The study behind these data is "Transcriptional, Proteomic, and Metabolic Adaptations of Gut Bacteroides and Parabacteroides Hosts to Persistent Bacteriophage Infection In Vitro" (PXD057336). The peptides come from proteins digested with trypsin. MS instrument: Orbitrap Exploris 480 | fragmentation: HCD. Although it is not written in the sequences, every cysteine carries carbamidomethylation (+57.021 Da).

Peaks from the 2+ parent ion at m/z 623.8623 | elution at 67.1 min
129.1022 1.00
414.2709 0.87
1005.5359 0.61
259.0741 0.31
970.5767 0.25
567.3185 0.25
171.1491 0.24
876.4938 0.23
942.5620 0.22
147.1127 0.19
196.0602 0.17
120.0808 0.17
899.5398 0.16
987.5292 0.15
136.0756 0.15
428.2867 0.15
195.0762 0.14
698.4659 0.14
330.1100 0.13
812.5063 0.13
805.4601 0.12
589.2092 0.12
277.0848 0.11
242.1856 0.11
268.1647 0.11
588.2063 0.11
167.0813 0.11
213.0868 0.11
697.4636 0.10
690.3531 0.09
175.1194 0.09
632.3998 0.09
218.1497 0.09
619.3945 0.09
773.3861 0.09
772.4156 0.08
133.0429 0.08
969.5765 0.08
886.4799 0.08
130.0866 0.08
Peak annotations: 1005.5359 = y9, 567.3185 = y10++, 876.4938 = y8, 120.0808 = imm. F, 987.5292 = y9-H2O, 805.4601 = y7, 242.1856 = b2, 175.1194 = y1, 619.3945 = y5
Proposed peptide: IKEAADLFALR, high
Formula: C57H95N15O16; Calculated monoisotopic mass: 1245.7081 Da; Intensity explained: 24%; Cleavages seen: 6 of 10; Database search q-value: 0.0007; Observed mass: 1245.710 Da